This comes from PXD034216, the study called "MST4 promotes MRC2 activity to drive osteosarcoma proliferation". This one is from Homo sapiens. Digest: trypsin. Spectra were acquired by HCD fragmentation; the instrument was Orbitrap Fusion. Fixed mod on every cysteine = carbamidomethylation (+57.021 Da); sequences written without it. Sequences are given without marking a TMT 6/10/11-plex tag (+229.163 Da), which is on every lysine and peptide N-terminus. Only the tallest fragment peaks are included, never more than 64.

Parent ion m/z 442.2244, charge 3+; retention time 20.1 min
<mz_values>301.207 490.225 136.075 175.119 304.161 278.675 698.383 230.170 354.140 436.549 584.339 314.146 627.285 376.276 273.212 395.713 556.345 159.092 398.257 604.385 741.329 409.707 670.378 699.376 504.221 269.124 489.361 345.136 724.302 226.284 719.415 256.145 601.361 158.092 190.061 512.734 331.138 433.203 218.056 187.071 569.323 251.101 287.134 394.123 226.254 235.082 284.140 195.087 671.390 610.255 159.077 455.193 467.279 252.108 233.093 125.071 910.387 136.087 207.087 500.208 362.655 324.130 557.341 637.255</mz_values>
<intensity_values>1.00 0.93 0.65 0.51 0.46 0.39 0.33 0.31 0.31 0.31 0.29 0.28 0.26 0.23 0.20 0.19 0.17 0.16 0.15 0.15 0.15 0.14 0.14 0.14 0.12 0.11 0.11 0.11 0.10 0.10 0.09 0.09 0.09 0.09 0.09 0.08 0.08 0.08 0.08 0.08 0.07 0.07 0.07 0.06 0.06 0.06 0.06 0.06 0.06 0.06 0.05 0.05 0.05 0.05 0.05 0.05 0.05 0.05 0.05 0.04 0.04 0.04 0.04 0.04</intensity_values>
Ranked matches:
  APWNHGEER (99%)
Mods: only the fixed ones; Monoisotopic mass: 1323.6523 Da; Precursor error: -0.7 ppm; Share of listed intensity explained: 64%; Bonds covered: 8 of 8; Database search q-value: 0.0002; Protein: YLP motif-containing protein 1 (YLPM1, P49750); Residues: 1191-1199; Species: Homo sapiens; Residues the ladder does not order: none
Annotated peaks: 158.092 = y(1)-NH3+; 159.077 = internal-GE-CO; 159.092 = immonium W; 175.119 = y(1)+; 187.071 = internal-GE; 195.087 = internal-HG; 230.170 = intact tag; 252.108 = internal-NH; 256.145 = internal-PW-CO; 273.212 = a(1)+; 284.140 = internal-PW; 287.134 = y(2)-NH3+; 301.207 = b(1)+; 304.161 = y(2)+; 314.146 = y(5)++; 324.130 = internal-HGE; 362.655 = y(6)-NH3++; 398.257 = b(2)+; 409.707 = b(5)-NH3++; 433.203 = y(3)+; 436.549 = precursor-NH3+++; 490.225 = y(4)+; 504.221 = y(8)-NH3++; 512.734 = y(8)++; 556.345 = a(3)+; 584.339 = b(3)+; 610.255 = y(5)-NH3+; 627.285 = y(5)+; 698.383 = b(4)+; 724.302 = y(6)-NH3+; 741.329 = y(6)+; 910.387 = y(7)-NH3+